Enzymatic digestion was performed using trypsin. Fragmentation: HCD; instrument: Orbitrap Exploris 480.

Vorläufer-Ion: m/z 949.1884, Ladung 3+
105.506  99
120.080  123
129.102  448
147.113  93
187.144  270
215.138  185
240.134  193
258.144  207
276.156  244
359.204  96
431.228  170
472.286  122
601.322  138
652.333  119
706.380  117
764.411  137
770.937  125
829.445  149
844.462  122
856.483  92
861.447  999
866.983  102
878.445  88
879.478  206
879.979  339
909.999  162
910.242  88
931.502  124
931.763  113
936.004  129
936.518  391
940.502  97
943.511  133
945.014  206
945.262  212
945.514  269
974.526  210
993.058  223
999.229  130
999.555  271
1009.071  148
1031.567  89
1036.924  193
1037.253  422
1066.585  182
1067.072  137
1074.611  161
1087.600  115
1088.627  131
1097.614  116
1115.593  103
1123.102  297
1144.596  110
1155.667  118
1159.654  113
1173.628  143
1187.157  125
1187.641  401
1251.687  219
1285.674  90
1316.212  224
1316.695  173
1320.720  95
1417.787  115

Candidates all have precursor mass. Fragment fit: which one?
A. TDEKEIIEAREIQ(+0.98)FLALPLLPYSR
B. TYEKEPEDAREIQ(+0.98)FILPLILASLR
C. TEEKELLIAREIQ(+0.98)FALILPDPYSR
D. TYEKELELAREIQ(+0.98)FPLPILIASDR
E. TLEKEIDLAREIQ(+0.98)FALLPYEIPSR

Which one? E, TLEKEIDLAREIQ(+0.98)FALLPYEIPSR.

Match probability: 85%
Peak assignments: y3+ (359.204), y7+ (861.447), y7++ (431.228), y8+ (974.526), y9+ (1087.600), y17++ (1009.071), y18++ (1066.585), y21++ (1251.687), y22++ (1316.212), b2+ (215.138), b4+ (472.286), b5+ (601.322), b7+ (829.445), b12++ (706.380), b14++ (844.462), b15++ (879.979), b16++ (936.518), b17++ (993.058), b19++ (1123.102), b20++ (1187.641), a2+ (187.144), precursor-NH3+++ (943.511), internal EK-H2O (240.134), internal EK (258.144), imm. F (120.080)